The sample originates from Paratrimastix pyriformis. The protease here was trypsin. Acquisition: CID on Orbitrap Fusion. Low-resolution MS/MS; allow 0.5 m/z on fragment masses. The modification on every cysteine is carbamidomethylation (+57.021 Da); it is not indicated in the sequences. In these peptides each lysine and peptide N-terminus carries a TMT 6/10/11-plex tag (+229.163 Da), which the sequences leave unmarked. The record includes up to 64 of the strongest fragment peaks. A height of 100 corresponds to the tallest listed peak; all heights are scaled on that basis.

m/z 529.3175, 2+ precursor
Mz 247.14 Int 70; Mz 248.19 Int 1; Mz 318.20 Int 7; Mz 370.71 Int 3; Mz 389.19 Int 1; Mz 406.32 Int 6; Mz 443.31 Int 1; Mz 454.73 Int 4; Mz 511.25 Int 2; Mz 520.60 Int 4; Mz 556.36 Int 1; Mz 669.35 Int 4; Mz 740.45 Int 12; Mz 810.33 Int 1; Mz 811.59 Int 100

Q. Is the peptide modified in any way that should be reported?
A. None to report.

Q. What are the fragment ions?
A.
mz,ion
247.14,y2
318.20,y3
443.31,b2
556.36,b3
669.35,b4
740.45,b5
811.59,b6

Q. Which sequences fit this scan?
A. VNLLAAPM
Certainty: 99%

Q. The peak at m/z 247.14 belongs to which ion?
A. The m/z 247.14 peak is y2, meaning the last 2 residues (PM), charge 1+.

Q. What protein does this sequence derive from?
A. Arp2/3 complex 34 kDa subunit (PAPYR_7674, A0ABQ8UEU1), residues 81 to 88.